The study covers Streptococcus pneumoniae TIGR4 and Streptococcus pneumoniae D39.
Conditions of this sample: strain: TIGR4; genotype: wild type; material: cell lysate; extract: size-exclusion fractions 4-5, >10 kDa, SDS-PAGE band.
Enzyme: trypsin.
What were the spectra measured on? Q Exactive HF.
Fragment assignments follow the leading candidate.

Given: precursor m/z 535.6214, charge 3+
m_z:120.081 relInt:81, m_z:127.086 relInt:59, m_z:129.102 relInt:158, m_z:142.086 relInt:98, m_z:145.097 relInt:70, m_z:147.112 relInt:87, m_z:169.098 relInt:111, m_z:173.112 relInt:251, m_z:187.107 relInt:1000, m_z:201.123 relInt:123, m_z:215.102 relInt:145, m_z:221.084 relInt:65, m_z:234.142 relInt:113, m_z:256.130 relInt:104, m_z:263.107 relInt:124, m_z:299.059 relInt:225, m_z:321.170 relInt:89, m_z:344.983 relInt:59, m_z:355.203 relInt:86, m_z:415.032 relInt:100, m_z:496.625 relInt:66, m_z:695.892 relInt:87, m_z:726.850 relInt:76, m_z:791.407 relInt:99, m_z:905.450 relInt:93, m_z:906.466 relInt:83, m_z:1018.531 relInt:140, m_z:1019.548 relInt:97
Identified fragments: 129.102 = y1-H2O; 147.112 = y1; 187.107 = a2; 215.102 = b2; 234.142 = y2; 695.892 = y13²⁺
Top candidate: DVTATVLDKNNISSK
Estimated probability: 0.60
Could also be: none of these (confidence 0.40)
Observed mass: 1603.842 Da